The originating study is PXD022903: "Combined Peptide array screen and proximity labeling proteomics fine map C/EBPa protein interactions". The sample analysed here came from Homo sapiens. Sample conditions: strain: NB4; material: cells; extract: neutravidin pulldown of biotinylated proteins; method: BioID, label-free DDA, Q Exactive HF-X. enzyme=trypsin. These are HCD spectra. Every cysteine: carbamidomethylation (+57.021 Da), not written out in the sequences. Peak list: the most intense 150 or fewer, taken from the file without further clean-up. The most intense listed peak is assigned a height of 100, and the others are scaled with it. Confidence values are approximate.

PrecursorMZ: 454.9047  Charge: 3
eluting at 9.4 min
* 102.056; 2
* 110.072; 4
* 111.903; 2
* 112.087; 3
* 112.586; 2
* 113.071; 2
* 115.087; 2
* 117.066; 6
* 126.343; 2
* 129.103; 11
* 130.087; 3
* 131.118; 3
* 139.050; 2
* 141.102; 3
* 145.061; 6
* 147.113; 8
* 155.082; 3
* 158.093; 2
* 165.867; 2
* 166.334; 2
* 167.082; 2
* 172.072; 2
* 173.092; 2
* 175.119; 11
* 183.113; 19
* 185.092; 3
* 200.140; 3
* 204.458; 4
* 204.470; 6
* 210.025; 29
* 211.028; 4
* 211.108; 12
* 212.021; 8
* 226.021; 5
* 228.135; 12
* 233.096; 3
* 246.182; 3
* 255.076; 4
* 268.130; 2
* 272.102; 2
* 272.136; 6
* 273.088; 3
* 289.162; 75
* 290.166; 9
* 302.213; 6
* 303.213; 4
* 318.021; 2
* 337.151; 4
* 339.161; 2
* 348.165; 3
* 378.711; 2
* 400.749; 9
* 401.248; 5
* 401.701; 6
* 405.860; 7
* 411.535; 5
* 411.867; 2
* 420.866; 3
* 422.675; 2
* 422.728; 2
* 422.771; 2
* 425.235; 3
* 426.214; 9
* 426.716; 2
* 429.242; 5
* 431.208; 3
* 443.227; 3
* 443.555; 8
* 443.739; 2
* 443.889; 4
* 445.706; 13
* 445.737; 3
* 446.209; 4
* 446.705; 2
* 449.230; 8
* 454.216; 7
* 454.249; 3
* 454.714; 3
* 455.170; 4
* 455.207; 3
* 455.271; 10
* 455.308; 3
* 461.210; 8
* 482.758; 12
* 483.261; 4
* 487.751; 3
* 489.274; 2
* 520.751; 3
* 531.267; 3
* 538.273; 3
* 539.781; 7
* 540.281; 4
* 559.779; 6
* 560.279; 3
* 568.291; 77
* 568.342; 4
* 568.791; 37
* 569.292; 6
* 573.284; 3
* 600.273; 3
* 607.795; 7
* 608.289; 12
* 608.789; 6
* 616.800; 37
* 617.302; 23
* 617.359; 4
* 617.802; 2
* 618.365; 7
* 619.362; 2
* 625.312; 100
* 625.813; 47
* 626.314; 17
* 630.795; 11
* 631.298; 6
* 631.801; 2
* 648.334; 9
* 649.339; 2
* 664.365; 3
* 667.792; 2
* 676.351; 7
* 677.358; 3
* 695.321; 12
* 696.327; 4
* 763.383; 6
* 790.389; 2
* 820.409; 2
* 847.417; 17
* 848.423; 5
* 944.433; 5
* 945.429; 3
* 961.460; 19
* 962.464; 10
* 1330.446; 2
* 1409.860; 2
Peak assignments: imm(H) 110.072 | imm(R-NH3) 112.087 | y1-NH3 158.093 | int. NG 172.072 | y1 175.119 | a2 200.140 | b2-NH3 211.108 | b2 228.135 | b3-NH3 268.130 | y2-NH3 272.136 | y2 289.162 | y2 M+1 290.166 | y6-H2O 2+ 339.161 | y6 2+ 348.165 | y7 2+ 426.214 | y7 2+ M+1 426.716 | precursor-NH3 3+ 449.230 | y4 461.210 | y8 2+ 482.758 | y8 2+ M+1 483.261 | y9-NH3 2+ 531.267 | y9 2+ 539.781 | y9 2+ M+1 540.281 | y10-NH3 2+ 559.779 | y10-NH3 2+ M+1 560.279 | y10 2+ 568.291 | y10 2+ M+1 568.791 | y10 2+ M+2 569.292 | y11-NH3 2+ 616.800 | y11-NH3 2+ M+1 617.302 | y11-NH3 2+ M+2 617.802 | y11 2+ 625.312 | y11 2+ M+1 625.813 | y11 2+ M+2 626.314 | y6 695.321 | y6 M+1 696.327
Hits:
1. LNGNLRPHGDNR	99%
Formula: C55H91N23O18
Monoisotopic mass: 1361.6912 Da
Matched intensity: 55%
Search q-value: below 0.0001
Protein: Transcriptional repressor p66-beta (GATAD2B, Q8WXI9)
Protein positions: 79-90
Organism: Homo sapiens
Observed mass: 1361.692 Da